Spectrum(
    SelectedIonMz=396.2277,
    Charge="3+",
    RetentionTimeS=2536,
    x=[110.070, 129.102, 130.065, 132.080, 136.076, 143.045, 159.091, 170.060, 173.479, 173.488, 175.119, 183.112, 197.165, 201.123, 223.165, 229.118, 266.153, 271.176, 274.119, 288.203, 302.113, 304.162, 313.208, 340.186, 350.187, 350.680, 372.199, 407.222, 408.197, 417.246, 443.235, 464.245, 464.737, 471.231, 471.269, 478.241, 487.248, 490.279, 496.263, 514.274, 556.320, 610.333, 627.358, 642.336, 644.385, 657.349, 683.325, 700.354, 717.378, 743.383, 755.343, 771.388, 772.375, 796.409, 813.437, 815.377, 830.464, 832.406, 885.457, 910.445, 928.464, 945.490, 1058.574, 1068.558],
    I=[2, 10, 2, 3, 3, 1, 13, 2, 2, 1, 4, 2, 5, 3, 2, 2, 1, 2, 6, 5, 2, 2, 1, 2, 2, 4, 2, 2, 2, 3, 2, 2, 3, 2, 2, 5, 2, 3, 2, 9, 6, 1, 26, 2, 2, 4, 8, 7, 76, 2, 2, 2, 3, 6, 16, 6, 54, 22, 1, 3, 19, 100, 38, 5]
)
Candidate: KLDWARERL (prob. 0.99)
PTMs: none; Calculated mass: 1185.6618 Da; Intensity explained: 57%; Bond coverage: 6 of 8; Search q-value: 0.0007; Protein's organism: Homo sapiens
Fragment assignments: [(159.091, "imm(W)"), (201.123, "LD-CO internal"), (229.118, "LD internal"), (271.176, "y2-NH3"), (274.119, "DW-CO internal"), (288.203, "y2"), (302.113, "DW internal"), (340.186, "b3-NH3"), (407.222, "y6-NH3++"), (417.246, "y3"), (464.245, "y7-H2O++"), (464.737, "y7-NH3++"), (556.320, "y4-NH3"), (627.358, "y5-NH3"), (644.385, "y5"), (813.437, "y6-NH3"), (830.464, "y6"), (928.464, "y7-NH3"), (945.490, "y7"), (1058.574, "y8")]

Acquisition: This sample is of Homo sapiens origin. The samples were not digested with a protease. Instrument of acquisition: Orbitrap Fusion.